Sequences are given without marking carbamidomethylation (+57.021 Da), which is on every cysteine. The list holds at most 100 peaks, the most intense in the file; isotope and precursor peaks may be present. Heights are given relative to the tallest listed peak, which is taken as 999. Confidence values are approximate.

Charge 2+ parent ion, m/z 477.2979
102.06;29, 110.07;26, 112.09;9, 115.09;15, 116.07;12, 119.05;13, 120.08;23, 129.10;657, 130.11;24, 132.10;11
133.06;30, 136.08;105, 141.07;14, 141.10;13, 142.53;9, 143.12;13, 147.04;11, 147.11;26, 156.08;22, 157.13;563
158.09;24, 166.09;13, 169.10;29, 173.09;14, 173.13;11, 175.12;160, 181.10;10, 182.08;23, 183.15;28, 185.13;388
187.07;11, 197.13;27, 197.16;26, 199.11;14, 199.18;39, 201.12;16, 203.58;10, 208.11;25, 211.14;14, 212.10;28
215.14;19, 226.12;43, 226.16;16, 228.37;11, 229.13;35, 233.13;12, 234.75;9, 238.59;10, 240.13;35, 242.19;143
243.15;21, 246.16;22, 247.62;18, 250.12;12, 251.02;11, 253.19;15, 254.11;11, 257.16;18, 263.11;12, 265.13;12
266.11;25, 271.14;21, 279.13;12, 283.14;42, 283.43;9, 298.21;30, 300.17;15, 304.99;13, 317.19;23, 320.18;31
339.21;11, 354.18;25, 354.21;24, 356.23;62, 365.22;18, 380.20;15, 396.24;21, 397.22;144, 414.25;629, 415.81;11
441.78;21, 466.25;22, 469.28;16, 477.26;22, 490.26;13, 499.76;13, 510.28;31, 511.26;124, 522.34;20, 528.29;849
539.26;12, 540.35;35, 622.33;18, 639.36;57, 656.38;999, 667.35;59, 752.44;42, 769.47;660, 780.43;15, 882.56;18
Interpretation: AIIKNPAAR (secure)
PTMs: none
Monoisotopic mass: 952.5818 Da
Mass error: -0.6 ppm
Bonds covered: 8 of 8
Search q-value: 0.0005
Taxon: Caenorhabditis elegans
Measured neutral mass: 952.581 Da
Termini: one end was not made by the enzyme
Order not shown by the fragments: none
Fragment ions: y6 = 656.38; y5 = 528.29; y7 = 769.47; y4 = 414.25; a2 = 157.13; b2 = 185.13; y1 = 175.12; y4-NH3 = 397.22; int. IK = 242.19; y5-NH3 = 511.26; int. IKN = 356.23; y6-NH3 = 639.36; int. NPA = 283.14; y7-NH3 = 752.44; int. PAA = 240.13; y2-NH3 = 229.13; b5 = 540.35; y6-NH3^2+ = 320.18; b3 = 298.21; int. PA = 169.10; int. NP = 212.10; int. NPAA = 354.18; y1-NH3 = 158.09; y3 = 317.19; y2 = 246.16; y4-H2O = 396.24; int. KN = 243.15; y8^2+ = 441.78; b5-H2O = 522.34; y8 = 882.56; y3-NH3 = 300.17; int. PA-CO = 141.10; immonium R-NH3 = 112.09

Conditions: The sample was prepared from Caenorhabditis elegans. The study asks whether the disordered C-terminal domain of the synaptonemal complex protein SYP-4 carries phosphorylation sites that regulate meiotic crossovers in C. elegans. HA-tagged SYP-4 was immunoprecipitated from meiotic nuclei of synchronised young adults (three biological replicates; two trypsin-digested, one chymotrypsin-digested) and analysed for phosphosites. There are no treatment or genotype comparisons. For digestion, chymotrypsin was used.